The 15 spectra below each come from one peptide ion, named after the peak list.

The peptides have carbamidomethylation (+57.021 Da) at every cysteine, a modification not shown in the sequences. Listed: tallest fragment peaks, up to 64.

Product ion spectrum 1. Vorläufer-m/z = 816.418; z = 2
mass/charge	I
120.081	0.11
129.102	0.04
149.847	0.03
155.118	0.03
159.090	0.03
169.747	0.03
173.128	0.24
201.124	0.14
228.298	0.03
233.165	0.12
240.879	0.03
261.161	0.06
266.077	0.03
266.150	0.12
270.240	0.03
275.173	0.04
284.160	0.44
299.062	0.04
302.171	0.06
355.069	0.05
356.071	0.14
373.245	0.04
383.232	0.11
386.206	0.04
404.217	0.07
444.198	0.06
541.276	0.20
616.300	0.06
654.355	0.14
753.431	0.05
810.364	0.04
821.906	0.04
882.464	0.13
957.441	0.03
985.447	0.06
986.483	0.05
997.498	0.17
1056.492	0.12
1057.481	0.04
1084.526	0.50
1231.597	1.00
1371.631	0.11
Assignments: 1231.60 (y11); 1084.53 (y10); 284.16 (b3-H2O); 173.13 (a2); 541.28 (y5); 997.50 (y9); 654.36 (y6); 201.12 (b2); 882.46 (y8); 120.08 (immonium F); 383.23 (b4-H2O); 404.22 (y4); 616.30 (y11(2+)); 302.17 (b3); 753.43 (y7); 386.21 (y4-H2O); 129.10 (y1-H2O); 275.17 (y3)
Assignment: LSTVFSDEVLHEGAK - confident

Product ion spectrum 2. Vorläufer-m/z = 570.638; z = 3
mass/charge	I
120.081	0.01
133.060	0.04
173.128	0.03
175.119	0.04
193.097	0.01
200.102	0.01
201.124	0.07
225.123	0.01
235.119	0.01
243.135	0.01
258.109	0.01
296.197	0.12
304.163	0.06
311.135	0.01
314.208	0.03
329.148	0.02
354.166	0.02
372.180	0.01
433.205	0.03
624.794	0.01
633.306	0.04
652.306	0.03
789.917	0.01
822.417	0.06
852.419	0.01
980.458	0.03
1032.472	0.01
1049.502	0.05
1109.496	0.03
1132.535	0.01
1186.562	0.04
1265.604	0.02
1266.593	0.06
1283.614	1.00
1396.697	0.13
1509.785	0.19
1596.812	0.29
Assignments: 1283.61 (y10); 1596.81 (y13); 1509.79 (y12); 1396.70 (y11); 296.20 (b3-H2O); 201.12 (b2); 1266.59 (y10-NH3); 304.16 (y2); 1049.50 (y8); 1186.56 (y9); 175.12 (y1); 633.31 (y10-H2O(2+)); 173.13 (a2); 314.21 (b3); 433.21 (y3); 1265.60 (y10-H2O); 235.12 (internal PH); 1032.47 (y8-NH3); 120.08 (immonium F)
Assignment: LSLLPHTFPRDEER - confident

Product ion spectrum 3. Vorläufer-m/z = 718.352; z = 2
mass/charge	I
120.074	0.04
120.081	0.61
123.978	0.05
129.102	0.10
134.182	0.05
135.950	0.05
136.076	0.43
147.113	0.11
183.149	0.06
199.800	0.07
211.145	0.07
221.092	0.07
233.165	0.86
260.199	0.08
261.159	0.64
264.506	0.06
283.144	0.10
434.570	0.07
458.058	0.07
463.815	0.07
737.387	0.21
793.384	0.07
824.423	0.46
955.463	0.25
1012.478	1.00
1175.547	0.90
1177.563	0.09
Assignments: 1012.48 (y10); 1175.55 (y11); 233.17 (a2); 261.16 (b2); 120.08 (immonium F); 824.42 (y8); 136.08 (immonium Y); 955.46 (y9); 737.39 (y7); 147.11 (y1); 129.10 (y1-H2O); 260.20 (y2); 221.09 (internal YG)
Assignment: LFYGMSSSTAMLK - confident

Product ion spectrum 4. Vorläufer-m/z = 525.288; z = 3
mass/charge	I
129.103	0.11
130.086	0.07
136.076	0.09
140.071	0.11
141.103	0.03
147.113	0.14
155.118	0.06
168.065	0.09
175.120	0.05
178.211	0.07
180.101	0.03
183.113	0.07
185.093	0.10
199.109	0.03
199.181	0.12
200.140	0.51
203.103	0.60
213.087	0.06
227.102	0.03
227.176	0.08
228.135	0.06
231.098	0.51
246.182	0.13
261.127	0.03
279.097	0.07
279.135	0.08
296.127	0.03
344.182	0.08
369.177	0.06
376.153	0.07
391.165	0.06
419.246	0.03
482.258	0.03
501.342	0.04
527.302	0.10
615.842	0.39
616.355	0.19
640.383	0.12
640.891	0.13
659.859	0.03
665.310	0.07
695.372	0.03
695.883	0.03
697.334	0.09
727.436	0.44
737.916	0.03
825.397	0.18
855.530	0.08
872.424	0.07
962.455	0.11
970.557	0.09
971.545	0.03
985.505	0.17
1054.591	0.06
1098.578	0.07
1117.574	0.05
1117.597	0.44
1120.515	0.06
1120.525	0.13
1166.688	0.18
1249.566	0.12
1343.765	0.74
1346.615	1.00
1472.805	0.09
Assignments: 1343.77 (y12); 203.10 (a2); 231.10 (b2); 727.44 (y7); 1117.60 (y10); 615.84 (y11(2+)); 1166.69 (y11-CH4SO); 147.11 (y1); 246.18 (y2); 199.18 (internal II-CO); 129.10 (y1-H2O); 1472.81 (y13); 970.56 (y9); 227.18 (internal II); 344.18 (b3); 855.53 (y8); 376.15 (internal IM(ox)D); 130.09 (y1-NH3); 369.18 (internal PEAA); 391.17 (internal M(ox)DK); 213.09 (b2-H2O); 501.34 (y5); 227.10 (internal PE); 199.11 (internal PE-CO); 261.13 (internal IM(ox))
Assignment: TEIIM(ox)DKPEAAIVK - confident

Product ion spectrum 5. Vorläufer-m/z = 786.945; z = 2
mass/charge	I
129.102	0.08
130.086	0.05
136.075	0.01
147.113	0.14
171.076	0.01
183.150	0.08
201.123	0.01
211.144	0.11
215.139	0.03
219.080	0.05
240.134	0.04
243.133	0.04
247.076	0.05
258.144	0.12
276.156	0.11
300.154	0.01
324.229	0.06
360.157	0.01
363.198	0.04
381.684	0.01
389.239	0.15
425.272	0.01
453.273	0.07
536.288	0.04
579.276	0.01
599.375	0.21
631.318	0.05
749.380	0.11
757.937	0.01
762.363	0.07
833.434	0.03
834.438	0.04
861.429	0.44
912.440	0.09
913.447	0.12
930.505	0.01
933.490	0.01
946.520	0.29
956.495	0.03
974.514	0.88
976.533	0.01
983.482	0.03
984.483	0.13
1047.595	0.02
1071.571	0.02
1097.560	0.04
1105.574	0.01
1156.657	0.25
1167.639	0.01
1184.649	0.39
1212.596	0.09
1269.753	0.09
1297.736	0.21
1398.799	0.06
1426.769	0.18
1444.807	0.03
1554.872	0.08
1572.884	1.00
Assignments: 1572.88 (prec); 974.51 (b8); 861.43 (b7); 1184.65 (b10); 946.52 (a8); 1156.66 (a10); 1297.74 (b11); 599.38 (y5); 1426.77 (b12); 389.24 (y3); 147.11 (y1); 258.14 (y2-H2O); 276.16 (y2); 211.14 (internal IP); 183.15 (internal IP-CO); 129.10 (y1-H2O); 762.36 (b6); 453.27 (internal PILE); 324.23 (internal IPI); 631.32 (b5); 130.09 (y1-NH3); 243.13 (internal LE); 536.29 (b9(2+)); 833.43 (a7); 215.14 (internal LE-CO); 956.50 (b8-H2O); 1071.57 (b9); 381.68 (b6(2+)); 360.16 (internal EMV)
Assignment: RPTFEMVIPILEK - confident

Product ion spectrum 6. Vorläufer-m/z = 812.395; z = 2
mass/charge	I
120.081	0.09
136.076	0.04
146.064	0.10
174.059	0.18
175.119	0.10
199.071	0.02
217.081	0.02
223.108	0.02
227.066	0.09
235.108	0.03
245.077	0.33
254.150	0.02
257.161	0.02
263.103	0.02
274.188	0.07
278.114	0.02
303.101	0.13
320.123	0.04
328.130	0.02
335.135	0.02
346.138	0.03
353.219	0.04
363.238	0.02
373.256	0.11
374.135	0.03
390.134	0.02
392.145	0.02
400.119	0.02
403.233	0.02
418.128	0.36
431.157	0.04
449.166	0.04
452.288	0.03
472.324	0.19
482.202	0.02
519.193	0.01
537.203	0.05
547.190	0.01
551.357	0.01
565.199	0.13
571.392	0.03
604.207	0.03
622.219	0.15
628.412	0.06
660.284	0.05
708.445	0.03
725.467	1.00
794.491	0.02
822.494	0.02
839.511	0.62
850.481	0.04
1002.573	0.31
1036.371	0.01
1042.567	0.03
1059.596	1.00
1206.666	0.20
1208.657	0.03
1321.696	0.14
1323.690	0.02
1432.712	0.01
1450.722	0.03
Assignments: 725.47 (y7); 1059.60 (y10); 839.51 (y8); 418.13 (b3); 245.08 (internal ED); 1002.57 (y9); 1206.67 (y11); 472.32 (y4); 174.06 (b1); 622.22 (b5); 1321.70 (y12); 303.10 (b2); 565.20 (b4); 373.26 (y3); 175.12 (y1); 146.06 (a1); 227.07 (internal ED-H2O); 120.08 (immonium F); 274.19 (y2); 628.41 (y6); 537.20 (a4); 449.17 (internal EDFG); 136.08 (immonium Y); 320.12 (internal DFG); 353.22 (internal PGVV); 708.45 (y7-NH3); 374.14 (internal EDF-H2O); 235.11 (internal DF-CO); 571.39 (y5); 452.29 (internal PGVVV); 604.21 (b5-H2O); 1450.72 (y13); 1042.57 (y10-NH3); 217.08 (internal ED-CO); 254.15 (internal PGV); 400.12 (b3-H2O); 482.20 (internal FGYN); 263.10 (internal DF); 363.24 (y7(2+)); 392.15 (internal EDF); 278.11 (internal YN); 335.14 (internal GYN); 257.16 (y2-NH3); 390.13 (a3); 551.36 (internal PGVVVV); 1432.71 (y13-H2O); 547.19 (b4-H2O); 1036.37 (b9-NH3)
Assignment: (ac)-MEDFGYNPGVVVVR - confident

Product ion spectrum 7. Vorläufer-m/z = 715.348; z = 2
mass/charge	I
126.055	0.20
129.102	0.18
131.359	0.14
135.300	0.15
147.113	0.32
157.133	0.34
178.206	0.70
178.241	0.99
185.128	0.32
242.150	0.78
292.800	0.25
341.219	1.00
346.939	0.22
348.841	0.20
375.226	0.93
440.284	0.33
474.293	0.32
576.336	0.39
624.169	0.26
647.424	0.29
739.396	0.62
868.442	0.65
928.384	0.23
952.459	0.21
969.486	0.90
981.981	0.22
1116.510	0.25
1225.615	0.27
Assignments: 969.49 (y8); 868.44 (y7); 739.40 (y6); 576.34 (y5); 157.13 (a2); 147.11 (y1); 185.13 (b2); 952.46 (y8-NH3); 129.10 (y1-H2O)
Assignment: LAEM(ox)TEYTTNLK - confident

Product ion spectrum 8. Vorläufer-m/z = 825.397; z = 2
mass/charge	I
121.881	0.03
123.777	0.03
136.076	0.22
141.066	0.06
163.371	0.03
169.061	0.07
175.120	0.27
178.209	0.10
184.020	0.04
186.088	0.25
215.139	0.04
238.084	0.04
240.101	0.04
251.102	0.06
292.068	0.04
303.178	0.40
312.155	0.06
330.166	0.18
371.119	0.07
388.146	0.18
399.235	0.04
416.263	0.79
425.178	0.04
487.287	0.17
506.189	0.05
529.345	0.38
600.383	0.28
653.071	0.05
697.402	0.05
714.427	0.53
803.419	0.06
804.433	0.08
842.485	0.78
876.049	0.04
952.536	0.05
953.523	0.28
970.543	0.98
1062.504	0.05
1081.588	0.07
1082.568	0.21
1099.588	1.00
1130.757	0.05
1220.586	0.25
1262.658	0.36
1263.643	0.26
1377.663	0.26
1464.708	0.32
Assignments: 1099.59 (y9); 970.54 (y8); 416.26 (y3); 842.49 (y7); 714.43 (y6); 303.18 (y2); 529.35 (y4); 1262.66 (y10); 1464.71 (y12); 953.52 (y8-NH3); 600.38 (y5); 175.12 (y1); 186.09 (b2); 136.08 (immonium Y); 1082.57 (y9-NH3); 388.15 (b4); 169.06 (b2-NH3); 371.12 (b4-NH3); 697.40 (y6-NH3); 399.24 (y3-NH3)
Assignment: ANSDYEQQNAILQR - confident

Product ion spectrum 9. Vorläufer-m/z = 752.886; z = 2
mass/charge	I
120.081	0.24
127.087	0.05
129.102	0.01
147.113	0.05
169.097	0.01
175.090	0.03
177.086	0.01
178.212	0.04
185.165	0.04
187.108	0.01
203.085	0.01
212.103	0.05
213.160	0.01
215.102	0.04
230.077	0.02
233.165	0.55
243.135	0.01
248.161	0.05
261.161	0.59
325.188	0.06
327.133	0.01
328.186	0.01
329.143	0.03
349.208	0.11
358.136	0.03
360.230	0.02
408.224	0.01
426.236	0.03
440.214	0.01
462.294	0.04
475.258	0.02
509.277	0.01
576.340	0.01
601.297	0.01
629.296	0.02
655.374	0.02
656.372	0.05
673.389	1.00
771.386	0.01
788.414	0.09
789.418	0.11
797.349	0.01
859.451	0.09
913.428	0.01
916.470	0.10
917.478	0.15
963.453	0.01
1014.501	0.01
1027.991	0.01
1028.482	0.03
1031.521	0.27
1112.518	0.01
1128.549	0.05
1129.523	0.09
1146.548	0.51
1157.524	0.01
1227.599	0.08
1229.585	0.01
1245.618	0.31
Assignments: 673.39 (y6); 261.16 (b2); 233.17 (a2); 120.08 (immonium F); 349.21 (y3); 916.47 (y9); 788.41 (y7); 859.45 (y8); 1227.60 (y12-NH3); 325.19 (internal PNL); 656.37 (y6-NH3); 248.16 (y2); 147.11 (y1); 212.10 (internal PN); 215.10 (internal VD); 462.29 (y4); 185.17 (internal LV-CO); 358.14 (internal DNGA); 426.24 (internal PNLT); 329.14 (internal VDN); 629.30 (b6-NH3); 360.23 (b3); 475.26 (b4); 655.37 (y6-H2O); 230.08 (internal DN); 440.21 (internal DPNL); 213.16 (internal LV); 129.10 (y1-H2O); 328.19 (internal LVD); 187.11 (internal VD-CO); 327.13 (internal DPN); 576.34 (y5); 771.39 (y7-NH3)
Assignment: FLVDNGADPNLTTK - confident

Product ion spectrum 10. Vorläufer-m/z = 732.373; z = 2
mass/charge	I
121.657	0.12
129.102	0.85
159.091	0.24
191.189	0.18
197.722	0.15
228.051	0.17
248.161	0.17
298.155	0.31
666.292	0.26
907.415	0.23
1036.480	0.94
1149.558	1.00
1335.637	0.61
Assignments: 1149.56 (y10); 1036.48 (y9); 129.10 (y1-H2O); 1335.64 (y11); 298.16 (b2-NH3); 666.29 (y6); 159.09 (immonium W); 248.16 (y2)
Assignment: KWIEQLSSDETK - fairly confident

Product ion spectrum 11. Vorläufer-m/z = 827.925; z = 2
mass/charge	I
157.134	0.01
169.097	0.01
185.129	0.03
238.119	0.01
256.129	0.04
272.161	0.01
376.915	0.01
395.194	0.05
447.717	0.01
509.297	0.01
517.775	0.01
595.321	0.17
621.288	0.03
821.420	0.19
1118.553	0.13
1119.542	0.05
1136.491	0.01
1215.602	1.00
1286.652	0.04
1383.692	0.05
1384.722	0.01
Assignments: 1215.60 (y11); 821.42 (y7); 595.32 (y5); 1118.55 (y10); 395.19 (internal PPAE); 1383.69 (y13); 1286.65 (y12); 256.13 (internal SPA); 621.29 (internal PPAEPE); 185.13 (b2); 157.13 (a2); 272.16 (b3); 169.10 (internal PA); 238.12 (internal SPA-H2O)
Assignment: ALSPAPPAEPEPPPER - fairly confident

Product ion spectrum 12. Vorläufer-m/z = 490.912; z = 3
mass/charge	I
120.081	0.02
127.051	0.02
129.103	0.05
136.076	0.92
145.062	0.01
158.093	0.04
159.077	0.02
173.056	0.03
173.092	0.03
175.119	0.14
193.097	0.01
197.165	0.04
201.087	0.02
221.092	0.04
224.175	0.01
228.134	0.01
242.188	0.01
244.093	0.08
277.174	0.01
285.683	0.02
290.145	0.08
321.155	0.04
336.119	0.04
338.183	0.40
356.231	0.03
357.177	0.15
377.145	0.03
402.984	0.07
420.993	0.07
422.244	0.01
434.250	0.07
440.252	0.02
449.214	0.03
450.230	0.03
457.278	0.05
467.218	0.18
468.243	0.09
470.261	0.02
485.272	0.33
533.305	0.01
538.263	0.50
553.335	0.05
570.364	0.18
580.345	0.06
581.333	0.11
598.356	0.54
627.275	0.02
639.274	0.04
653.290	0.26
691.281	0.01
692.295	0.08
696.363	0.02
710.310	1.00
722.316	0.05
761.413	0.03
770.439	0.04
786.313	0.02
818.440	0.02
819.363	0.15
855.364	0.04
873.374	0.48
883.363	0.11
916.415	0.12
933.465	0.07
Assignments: 710.31 (y6); 136.08 (immonium Y); 598.36 (b5); 538.26 (y4); 873.37 (y7); 338.18 (y2); 485.27 (b4); 653.29 (y5); 570.36 (a5); 357.18 (internal LNE); 175.12 (y1); 581.33 (b5-NH3); 468.24 (b4-NH3); 244.09 (internal NE); 692.30 (y6-H2O); 933.47 (b8); 580.35 (b5-H2O); 457.28 (a4); 321.16 (y2-NH3); 855.36 (y7-H2O); 336.12 (internal YGD); 158.09 (y1-NH3); 221.09 (internal YG); 761.41 (b6); 449.21 (y3-H2O); 173.09 (internal AE-CO); 173.06 (internal GD); 356.23 (b3); 470.26 (internal LNEI); 818.44 (b7); 201.09 (internal AE); 228.13 (internal LN); 145.06 (internal GD-CO); 193.10 (internal YG-CO); 224.18 (b2-H2O); 242.19 (b2)
Assignment: KLNEIYGDAEYR - confident

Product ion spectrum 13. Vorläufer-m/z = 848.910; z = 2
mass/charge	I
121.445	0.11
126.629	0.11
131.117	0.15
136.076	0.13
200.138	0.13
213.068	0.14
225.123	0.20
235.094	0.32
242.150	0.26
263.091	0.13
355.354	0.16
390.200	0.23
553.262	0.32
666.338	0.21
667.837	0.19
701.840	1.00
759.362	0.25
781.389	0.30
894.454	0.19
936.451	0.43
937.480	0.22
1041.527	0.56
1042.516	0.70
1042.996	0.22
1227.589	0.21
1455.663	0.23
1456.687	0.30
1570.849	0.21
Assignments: 1041.53 (y9); 553.26 (y5); 242.15 (b2); 390.20 (y4); 1455.66 (y13); 666.34 (y6); 1227.59 (y11); 225.12 (b2-NH3); 894.45 (y8); 136.08 (immonium Y)
Assignment: IQNNGEFLDLYGGEK - confident

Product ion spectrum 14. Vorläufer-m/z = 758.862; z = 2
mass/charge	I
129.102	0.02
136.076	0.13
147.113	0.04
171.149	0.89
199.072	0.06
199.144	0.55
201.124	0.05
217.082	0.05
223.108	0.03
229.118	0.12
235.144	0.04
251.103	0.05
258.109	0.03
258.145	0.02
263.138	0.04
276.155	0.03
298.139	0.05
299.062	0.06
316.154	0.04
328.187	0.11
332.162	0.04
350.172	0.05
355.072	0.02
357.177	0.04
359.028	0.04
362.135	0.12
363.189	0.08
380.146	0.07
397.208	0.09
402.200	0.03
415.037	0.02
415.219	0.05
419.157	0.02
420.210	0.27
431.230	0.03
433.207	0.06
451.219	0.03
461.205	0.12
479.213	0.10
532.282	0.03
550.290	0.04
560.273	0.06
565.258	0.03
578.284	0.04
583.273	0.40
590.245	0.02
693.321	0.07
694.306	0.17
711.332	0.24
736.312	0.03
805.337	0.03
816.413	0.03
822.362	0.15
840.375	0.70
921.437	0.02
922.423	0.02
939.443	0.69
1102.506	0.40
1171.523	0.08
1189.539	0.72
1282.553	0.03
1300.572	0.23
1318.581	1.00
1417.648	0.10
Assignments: 1318.58 (y11); 171.15 (a2); 1189.54 (y10); 840.38 (y7); 939.44 (y8); 199.14 (b2); 583.27 (y5); 1102.51 (y9); 420.21 (y4); 711.33 (y6); 1300.57 (y11-H2O); 694.31 (y6-NH3); 822.36 (y7-H2O); 136.08 (immonium Y); 362.14 (internal ESY-H2O); 229.12 (internal VE); 328.19 (b3); 1417.65 (y12); 479.21 (internal VESY); 397.21 (b4-H2O); 1171.52 (y10-H2O); 363.19 (y3); 380.15 (internal ESY); 693.32 (y6-H2O); 199.07 (internal ES-H2O); 560.27 (b5-H2O); 201.12 (internal VE-CO); 415.22 (b4); 251.10 (internal SY); 217.08 (internal ES); 350.17 (internal SYV); 357.18 (internal VEQ); 332.16 (internal SYV-H2O); 147.11 (y1); 263.14 (internal YV); 550.29 (a5); 578.28 (b5); 235.14 (internal YV-CO); 223.11 (internal SY-CO); 402.20 (y4-H2O); 258.11 (internal EQ); 276.16 (y2); 565.26 (y5-H2O); 129.10 (y1-H2O); 921.44 (y8-H2O); 922.42 (y8-NH3); 258.15 (y2-H2O)
Assignment: VVESYVEQYGSEK - confident

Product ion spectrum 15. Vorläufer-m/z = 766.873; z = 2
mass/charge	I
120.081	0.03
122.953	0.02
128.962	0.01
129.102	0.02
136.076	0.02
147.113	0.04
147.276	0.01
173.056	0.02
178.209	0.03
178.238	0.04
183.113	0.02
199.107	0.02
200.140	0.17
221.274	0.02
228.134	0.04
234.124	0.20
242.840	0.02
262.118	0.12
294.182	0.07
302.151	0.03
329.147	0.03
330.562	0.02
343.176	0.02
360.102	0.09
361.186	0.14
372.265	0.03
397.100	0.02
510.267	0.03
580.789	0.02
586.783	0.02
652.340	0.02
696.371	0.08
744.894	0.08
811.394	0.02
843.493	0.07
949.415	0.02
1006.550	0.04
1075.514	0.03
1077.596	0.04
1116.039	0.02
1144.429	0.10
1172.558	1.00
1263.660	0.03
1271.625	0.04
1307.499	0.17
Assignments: 1172.56 (y10); 234.12 (a2); 361.19 (b3); 262.12 (b2); 696.37 (y6); 1271.63 (y11); 1075.51 (y9); 120.08 (immonium F); 136.08 (immonium Y); 343.18 (b3-H2O); 811.39 (y7); 199.11 (internal PT); 586.78 (y10(2+))
Assignment: NFVPTYDATVYSR - fairly confident

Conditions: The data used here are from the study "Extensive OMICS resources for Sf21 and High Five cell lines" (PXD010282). Species in the dataset: Spodoptera frugiperda and Trichoplusia ni. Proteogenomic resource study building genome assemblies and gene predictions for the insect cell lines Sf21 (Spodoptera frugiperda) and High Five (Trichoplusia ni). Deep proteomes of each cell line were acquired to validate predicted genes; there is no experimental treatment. Protein digestion was performed with trypsin. Processing: isotope clusters collapsed and converted to charge 1; other peaks left as measured.